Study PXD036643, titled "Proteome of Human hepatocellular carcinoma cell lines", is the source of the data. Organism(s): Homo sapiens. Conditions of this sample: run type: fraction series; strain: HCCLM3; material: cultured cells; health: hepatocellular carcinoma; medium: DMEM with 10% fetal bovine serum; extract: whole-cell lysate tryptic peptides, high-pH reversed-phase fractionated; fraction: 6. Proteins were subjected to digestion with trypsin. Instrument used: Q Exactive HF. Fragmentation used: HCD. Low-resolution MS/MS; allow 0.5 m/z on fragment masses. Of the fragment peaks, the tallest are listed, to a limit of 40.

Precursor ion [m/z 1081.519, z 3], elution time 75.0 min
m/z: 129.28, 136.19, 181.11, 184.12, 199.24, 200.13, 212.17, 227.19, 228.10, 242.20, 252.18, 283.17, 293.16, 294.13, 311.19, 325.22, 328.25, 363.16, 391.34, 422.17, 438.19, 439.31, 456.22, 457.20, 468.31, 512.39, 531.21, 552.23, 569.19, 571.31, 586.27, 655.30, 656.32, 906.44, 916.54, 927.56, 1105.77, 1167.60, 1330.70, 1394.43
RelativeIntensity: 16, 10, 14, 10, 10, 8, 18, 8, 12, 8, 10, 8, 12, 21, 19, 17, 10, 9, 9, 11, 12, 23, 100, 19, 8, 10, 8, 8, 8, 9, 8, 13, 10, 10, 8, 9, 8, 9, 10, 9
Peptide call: NPVQISQEQLLALETALYC(+57.02)THM(+15.99)DDPSPR, probability 90%
Formula: C138H220N38O48S2 | Calculated monoisotopic mass: 3241.5384 Da | Cleavages seen: 6 of 27 | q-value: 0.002 | Protein: Carbonic anhydrase 12 (CA12, O43570)
Fragment ions:
136.19  imm Y
184.12  a(2)
212.17  b(2)
283.17  a(3)
293.16  b(3)-H2O
294.13  b(3)-NH3
311.19  b(3)
422.17  b(4)-NH3
438.19  y(4)-H2O
439.31  b(4)
456.22  y(4)
457.20  y(4) 13C
552.23  b(5)
571.31  y(5)
1394.43  y(11) or b(24)++